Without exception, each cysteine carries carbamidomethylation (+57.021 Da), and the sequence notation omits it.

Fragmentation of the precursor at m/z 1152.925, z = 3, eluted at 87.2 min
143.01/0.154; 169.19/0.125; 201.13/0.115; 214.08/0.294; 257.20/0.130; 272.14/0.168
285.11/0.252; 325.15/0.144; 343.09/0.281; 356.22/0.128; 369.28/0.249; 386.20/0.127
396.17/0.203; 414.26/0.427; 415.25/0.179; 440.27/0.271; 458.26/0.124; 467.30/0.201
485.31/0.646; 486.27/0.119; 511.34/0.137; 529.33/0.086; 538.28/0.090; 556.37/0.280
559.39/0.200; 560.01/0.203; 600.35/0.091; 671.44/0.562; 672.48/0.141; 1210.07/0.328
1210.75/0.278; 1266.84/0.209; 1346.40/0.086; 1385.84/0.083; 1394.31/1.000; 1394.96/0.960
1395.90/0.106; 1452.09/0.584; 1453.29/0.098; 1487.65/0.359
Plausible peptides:
- AAAAEAADPSALPAFLMTATRNPTPPPSPEAPVAR - 90%
Modifications: none
Formula: C152H242N42O48S
Calculated monoisotopic mass: 3455.7507 Da
Intensity explained: 41%
Cleavages seen: 9 of 34
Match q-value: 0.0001
Observed mass: 3455.753 Da
Annotation:
143.01/0.154 (b2); 169.19/0.125 (?); 201.13/0.115 (?); 214.08/0.294 (b3); 257.20/0.130 (y5++ or a4); 272.14/0.168 (?)
285.11/0.252 (b4); 325.15/0.144 (?); 343.09/0.281 (?); 356.22/0.128 (?); 369.28/0.249 (?); 386.20/0.127 (a5)
396.17/0.203 (b5-H2O); 414.26/0.427 (b5); 415.25/0.179 (?); 440.27/0.271 (?); 458.26/0.124 (?); 467.30/0.201 (b6-H2O)
485.31/0.646 (b6); 486.27/0.119 (b6 13C); 511.34/0.137 (?); 529.33/0.086 (?); 538.28/0.090 (b7-H2O); 556.37/0.280 (b7)
559.39/0.200 (y11++); 560.01/0.203 (?); 600.35/0.091 (?); 671.44/0.562 (b8); 672.48/0.141 (b8 13C); 1210.07/0.328 (y23++)
1210.75/0.278 (?); 1266.84/0.209 (?); 1346.40/0.086 (?); 1385.84/0.083 (?); 1394.31/1.000 (?); 1394.96/0.960 (?)
1395.90/0.106 (?); 1452.09/0.584 (?); 1453.29/0.098 (?); 1487.65/0.359 (?)

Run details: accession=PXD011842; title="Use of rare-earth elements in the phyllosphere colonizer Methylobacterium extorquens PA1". Organism: Methylorubrum extorquens PA1. Conditions of this sample: strain: PA1; material: bacterial cells. The sample was digested using trypsin. Fragmentation: HCD; instrument: Orbitrap Fusion. Fragment masses are of low resolution, good to about 0.5 m/z.